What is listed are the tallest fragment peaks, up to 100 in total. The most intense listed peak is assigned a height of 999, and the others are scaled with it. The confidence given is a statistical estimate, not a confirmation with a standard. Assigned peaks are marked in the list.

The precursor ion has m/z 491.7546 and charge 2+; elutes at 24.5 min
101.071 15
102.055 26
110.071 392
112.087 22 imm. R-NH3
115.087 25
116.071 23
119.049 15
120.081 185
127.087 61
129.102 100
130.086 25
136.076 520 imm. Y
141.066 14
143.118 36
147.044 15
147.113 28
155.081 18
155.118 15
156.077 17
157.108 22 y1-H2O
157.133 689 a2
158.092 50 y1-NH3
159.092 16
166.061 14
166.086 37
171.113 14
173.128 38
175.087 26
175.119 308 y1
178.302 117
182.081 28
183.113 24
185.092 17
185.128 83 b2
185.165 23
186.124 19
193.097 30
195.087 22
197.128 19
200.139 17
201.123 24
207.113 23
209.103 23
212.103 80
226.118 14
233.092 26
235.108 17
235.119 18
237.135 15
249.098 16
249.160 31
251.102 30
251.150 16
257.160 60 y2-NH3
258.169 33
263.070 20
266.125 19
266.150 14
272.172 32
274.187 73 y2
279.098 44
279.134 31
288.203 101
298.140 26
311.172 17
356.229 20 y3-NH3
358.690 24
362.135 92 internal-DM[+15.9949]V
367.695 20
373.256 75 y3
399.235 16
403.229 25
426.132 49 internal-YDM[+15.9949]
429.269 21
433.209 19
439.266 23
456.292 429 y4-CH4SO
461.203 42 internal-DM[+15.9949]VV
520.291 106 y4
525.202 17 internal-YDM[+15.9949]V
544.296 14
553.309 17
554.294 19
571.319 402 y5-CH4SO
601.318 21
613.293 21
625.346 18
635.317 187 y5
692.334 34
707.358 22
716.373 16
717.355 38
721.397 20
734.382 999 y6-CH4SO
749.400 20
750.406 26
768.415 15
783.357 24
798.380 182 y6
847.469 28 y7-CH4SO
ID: AIYDM[+15.9949]VVR (secure)
Mods: oxidation on M5 | Matched intensity: 63% | Cleavages seen: 6 of 7 | Protein match: Laminin subunit beta-1 (O3P69_007682, A0AAW0UY27) | Protein's organism: Scylla paramamosain | Cleavage: one end was not made by the enzyme | Order not fixed by the main ion series: A1-I2

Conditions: Organism of origin: Scylla paramamosain. For digestion, trypsin was used. Instrument and fragmentation method: Orbitrap Fusion Lumos, HCD.